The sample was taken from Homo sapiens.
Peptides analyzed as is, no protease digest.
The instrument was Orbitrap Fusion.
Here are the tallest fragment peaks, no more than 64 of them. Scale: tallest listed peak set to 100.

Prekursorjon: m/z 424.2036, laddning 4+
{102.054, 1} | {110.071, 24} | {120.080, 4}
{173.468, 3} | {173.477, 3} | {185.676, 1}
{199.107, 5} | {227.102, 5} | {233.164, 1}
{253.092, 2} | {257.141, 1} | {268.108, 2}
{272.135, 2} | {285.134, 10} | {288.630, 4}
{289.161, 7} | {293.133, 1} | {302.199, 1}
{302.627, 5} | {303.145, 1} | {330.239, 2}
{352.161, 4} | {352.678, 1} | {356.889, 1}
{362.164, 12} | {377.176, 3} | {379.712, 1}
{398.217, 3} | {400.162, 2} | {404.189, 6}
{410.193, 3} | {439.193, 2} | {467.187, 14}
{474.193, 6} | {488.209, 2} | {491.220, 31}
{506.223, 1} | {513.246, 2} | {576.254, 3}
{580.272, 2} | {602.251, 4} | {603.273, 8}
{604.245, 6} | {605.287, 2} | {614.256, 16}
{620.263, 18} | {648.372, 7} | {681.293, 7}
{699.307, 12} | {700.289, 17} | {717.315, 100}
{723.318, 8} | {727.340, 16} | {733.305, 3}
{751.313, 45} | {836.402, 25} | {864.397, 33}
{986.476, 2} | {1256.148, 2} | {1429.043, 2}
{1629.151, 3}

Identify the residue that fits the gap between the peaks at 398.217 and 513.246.
The gap is 115.029, which matches aspartate (D), residue mass 115.027.

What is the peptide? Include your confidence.
IFHDVDHIPESDRN, 0.99

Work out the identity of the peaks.
y2 = 289.161 | y3 = 404.189 | y4 = 491.220 | y5 = 620.263 | y6 = 717.315 | b3 = 398.217 | b4 = 513.246 | b6 = 727.340 | b7 = 864.397 | y2-NH3 = 272.135 | y4-NH3 = 474.193 | y5-H2O = 602.251 | y6-H2O = 699.307 | y6-NH3 = 700.289 | a2 = 233.164 | a7 = 836.402 | internal-PE-CO = 199.107 | internal-PE = 227.102 | internal-HD = 253.092 | internal-FH-CO = 257.141 | internal-FH = 285.134 | internal-HDV = 352.161 | internal-FHD = 400.162 | internal-HDVD = 467.187 | internal-ESDR = 488.209 | imm. E = 102.054 | imm. H = 110.071 | imm. F = 120.080

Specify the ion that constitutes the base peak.
The peak at m/z 717.315 is the ion y6, which here means the last 6 residues (PESDRN), charge 1+.

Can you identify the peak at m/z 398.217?
That's b3 at m/z 398.217, in other words the first 3 residues (IFH), charge 1+.

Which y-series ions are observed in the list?
y2, y3, y4, y5 and y6.

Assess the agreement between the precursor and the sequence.
Calculation gives m/z 424.2037, hence an error of -0.2 ppm.